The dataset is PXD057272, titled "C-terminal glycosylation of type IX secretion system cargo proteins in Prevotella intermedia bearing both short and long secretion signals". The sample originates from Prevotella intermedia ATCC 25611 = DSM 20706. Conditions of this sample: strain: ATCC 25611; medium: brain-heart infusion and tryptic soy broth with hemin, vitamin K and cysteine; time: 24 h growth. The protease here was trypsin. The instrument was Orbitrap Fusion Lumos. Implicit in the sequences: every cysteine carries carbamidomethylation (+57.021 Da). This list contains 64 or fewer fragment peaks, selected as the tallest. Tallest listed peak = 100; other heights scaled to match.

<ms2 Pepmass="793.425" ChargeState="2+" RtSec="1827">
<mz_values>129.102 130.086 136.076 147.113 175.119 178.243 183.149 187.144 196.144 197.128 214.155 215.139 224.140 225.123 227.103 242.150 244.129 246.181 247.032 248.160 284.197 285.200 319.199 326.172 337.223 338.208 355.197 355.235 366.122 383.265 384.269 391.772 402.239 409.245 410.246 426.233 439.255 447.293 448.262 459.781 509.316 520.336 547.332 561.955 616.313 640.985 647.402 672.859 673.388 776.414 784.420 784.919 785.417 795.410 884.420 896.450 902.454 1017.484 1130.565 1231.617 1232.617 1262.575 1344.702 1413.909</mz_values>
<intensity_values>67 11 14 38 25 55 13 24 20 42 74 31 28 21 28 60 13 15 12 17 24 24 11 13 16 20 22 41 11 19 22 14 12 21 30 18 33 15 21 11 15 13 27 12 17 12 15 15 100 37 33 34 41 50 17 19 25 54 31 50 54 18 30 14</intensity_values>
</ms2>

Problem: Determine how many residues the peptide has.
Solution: It has 14 residues.

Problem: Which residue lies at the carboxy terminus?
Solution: It is lysine (K).

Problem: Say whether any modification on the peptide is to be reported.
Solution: No modification to report.

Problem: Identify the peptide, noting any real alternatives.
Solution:
#1 QLLTLDNDPEKATK [99%]

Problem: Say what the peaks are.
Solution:
| m/z | ion |
|---|---|
| 129.102 | y1-H2O+ |
| 130.086 | y1-NH3+ |
| 147.113 | y1+ |
| 187.144 | internal LT-CO |
| 197.128 | internal LT-H2O |
| 214.155 | a2+ |
| 215.139 | internal LT |
| 224.140 | b2-H2O+ |
| 225.123 | b2-NH3+ |
| 227.103 | internal PE |
| 242.150 | b2+ |
| 248.160 | y2+ |
| 319.199 | y3+ |
| 337.223 | b3-H2O+ |
| 338.208 | b3-NH3+ |
| 355.197 | internal PEK |
| 355.235 | b3+ |
| 426.233 | internal PEKA |
| 439.255 | b4-NH3+ |
| 447.293 | y4+ |
| 616.313 | y11++ |
| 672.859 | y12++ |
| 673.388 | y6+ |
| 784.420 | precursor-H2O++ |
| 784.919 | precursor-NH3++ |
| 785.417 | precursor-NH3++ isotope |
| 902.454 | y8+ |
| 1017.484 | y9+ |
| 1130.565 | y10+ |
| 1231.617 | y11+ |
| 1232.617 | y11+ isotope |
| 1344.702 | y12+ |

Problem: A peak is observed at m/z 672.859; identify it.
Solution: m/z 672.859 is labelled y12++, which refers to the last 12 residues (LTLDNDPEKATK), charge 2+.

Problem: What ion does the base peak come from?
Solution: The signal at m/z 673.388 corresponds to y6+, namely the last 6 residues (PEKATK), charge 1+.

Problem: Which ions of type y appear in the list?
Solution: y1, y2, y3, y4, y6, y8, y9, y10, y11 and y12.